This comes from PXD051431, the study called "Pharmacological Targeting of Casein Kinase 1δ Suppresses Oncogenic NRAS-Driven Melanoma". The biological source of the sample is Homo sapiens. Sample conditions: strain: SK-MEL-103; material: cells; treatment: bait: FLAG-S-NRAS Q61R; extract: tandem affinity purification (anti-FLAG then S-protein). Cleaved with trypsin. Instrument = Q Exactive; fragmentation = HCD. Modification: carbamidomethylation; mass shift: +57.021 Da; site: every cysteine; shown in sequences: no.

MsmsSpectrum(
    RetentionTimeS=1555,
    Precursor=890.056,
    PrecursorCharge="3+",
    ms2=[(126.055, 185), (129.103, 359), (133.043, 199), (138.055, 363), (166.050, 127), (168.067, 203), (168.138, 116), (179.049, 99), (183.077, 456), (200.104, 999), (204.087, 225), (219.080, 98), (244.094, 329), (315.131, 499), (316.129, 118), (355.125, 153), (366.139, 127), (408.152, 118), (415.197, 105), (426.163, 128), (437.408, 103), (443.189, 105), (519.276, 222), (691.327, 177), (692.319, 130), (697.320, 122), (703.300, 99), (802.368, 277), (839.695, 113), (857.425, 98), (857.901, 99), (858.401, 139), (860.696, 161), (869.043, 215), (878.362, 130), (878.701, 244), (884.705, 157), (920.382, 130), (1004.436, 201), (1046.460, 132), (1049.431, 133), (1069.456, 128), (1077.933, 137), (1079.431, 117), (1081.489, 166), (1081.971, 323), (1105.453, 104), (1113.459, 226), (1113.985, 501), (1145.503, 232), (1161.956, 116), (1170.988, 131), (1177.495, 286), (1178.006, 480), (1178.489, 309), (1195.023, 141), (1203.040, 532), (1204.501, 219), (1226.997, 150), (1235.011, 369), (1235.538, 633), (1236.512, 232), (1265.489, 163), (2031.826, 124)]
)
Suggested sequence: AQDGAAM(+15.99)EM(+15.99)QPLKSEEGGDGDEKDK
Reliability: 99%
Theoretical neutral mass: 2667.1276 Da
Intensity explained: 48%
Cleavages seen: 13 of 24
Species: Homo sapiens
Precursor neutral mass: 2667.146 Da
Order not fixed by the main ion series: A1-Q2, G4-A5, E8-Q10, P11-L12, G17-D19, G20-D21, E22-K25
Ion assignments: 129.103 = y1-18, 183.077 = b2-17, 200.104 = b2, 315.131 = b3, 355.125 = b4-17, 426.163 = b5-17, 443.189 = b5, 519.276 = y4, 691.327 = y6, 697.320 = y13(2+), 802.368 = y15(2+), 857.901 = y16-17(2+), 858.401 = y16-17(2+) 13C, 920.382 = y9, 1004.436 = y18(2+), 1049.431 = y10, 1069.456 = y19-17(2+), 1077.933 = y19(2+), 1113.459 = y20(2+), 1145.503 = y22-64(2+), 1177.495 = y22(2+), 1178.006 = y22(2+) 13C, 1178.489 = y11, 1195.023 = b23-18(2+), 1235.011 = y23(2+), 1265.489 = y12